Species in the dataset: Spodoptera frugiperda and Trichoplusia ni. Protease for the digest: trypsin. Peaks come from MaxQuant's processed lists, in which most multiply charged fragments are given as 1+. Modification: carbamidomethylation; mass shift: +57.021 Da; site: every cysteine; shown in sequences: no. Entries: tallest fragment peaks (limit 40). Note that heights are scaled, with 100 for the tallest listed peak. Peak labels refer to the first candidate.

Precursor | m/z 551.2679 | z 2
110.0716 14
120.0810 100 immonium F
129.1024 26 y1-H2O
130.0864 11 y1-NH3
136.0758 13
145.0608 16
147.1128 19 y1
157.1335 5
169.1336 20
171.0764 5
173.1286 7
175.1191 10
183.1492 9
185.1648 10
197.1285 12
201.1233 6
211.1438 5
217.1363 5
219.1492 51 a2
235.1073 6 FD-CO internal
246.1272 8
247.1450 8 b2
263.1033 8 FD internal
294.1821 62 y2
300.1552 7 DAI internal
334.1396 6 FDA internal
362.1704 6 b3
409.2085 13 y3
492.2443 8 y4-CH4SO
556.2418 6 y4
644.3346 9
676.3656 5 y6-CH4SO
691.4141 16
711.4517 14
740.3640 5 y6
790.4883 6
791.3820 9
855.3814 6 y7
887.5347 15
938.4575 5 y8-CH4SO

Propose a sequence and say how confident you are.
VFDAIM[+15.9949]N[+0.9840]FK
Chance of being right: 99%

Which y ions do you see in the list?
y1, y2, y3, y4, y6 and y7.